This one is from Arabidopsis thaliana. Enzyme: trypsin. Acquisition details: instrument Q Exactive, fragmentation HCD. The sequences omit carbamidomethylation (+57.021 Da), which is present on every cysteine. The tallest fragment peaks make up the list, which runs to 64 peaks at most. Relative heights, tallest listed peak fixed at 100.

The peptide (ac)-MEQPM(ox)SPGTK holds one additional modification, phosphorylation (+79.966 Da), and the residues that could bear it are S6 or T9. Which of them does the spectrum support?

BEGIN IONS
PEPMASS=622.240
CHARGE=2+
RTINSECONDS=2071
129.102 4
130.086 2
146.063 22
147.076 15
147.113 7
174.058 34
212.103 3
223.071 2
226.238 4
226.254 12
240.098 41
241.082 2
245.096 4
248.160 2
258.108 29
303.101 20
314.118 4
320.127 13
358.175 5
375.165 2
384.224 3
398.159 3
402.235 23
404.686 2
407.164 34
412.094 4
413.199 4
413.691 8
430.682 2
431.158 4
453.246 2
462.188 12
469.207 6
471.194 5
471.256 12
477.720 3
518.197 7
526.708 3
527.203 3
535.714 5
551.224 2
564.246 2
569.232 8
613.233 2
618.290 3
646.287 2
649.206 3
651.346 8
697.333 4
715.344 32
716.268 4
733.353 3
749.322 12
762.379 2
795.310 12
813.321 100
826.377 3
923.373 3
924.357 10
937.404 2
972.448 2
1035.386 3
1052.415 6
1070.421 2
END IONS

Checked against y2+ at 248.160 and y4+ at 402.235: S6 fits, no fit for T9. Site: S6. Peptide: (ac)-MEQPM(ox)S(ph)PGTK.

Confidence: 0.99
Peak labels: 147.11 = y1+, 248.16 = y2+, 402.24 = y4+, 569.23 = y5+, 716.27 = y6+, 813.32 = y7+, 407.16 = y7++, 471.19 = y8++, 1070.42 = y9+, 535.71 = y9++, 174.06 = b1+, 303.10 = b2+, 431.16 = b3+, 129.10 = y1-H2O+, 130.09 = y1-NH3+, 384.22 = y4-H2O+, 471.26 = y5-H3PO4+, 551.22 = y5-H2O+, 618.29 = y6-H3PO4+, 715.34 = y7-H3PO4+, 749.32 = y7-CH4SO+, 795.31 = y7-H2O+, 358.18 = y7-H3PO4++, 375.17 = y7-CH4SO++, 398.16 = y7-H2O++, 923.37 = y8-H2O+, 924.36 = y8-NH3+, 462.19 = y8-H2O++, 972.45 = y9-H3PO4+, 1052.42 = y9-H2O+, 526.71 = y9-H2O++, 527.20 = y9-NH3++, 146.06 = a1+, 613.23 = prec-H2O++, 240.10 = internal EQ-H2O, 245.10 = internal PM(ox), 258.11 = internal EQ, 412.09 = internal PM(ox)S(ph)